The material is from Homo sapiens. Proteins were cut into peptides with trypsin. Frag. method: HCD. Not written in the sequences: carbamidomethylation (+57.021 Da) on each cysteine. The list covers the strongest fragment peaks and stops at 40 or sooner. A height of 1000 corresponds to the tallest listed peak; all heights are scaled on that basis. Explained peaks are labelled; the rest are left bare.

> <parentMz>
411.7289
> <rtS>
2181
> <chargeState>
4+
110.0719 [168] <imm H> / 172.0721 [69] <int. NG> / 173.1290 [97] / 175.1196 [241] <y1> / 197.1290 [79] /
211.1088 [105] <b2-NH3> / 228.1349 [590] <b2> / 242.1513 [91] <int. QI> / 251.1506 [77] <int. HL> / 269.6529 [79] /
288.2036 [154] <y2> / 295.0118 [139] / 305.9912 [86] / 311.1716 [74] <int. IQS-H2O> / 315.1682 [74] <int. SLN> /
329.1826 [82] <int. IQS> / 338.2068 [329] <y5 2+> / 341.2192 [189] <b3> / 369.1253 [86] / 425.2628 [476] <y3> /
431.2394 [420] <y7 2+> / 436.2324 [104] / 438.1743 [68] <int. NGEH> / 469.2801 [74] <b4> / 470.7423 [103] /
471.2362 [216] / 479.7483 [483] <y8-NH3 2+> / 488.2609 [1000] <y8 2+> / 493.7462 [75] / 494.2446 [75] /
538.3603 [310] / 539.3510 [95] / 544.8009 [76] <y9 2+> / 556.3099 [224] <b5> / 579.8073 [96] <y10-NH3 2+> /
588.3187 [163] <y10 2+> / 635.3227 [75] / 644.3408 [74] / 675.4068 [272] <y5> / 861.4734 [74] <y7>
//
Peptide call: VQIQSLNGEHLHIR (99%)
Chemical formula: C71H118N24O21
Theoretical neutral mass: 1642.8903 Da
Mass error: -2.3 ppm
Explained intensity: 77%
Order not fixed by the main ion series: V1-Q2, G8-E9, H10-L11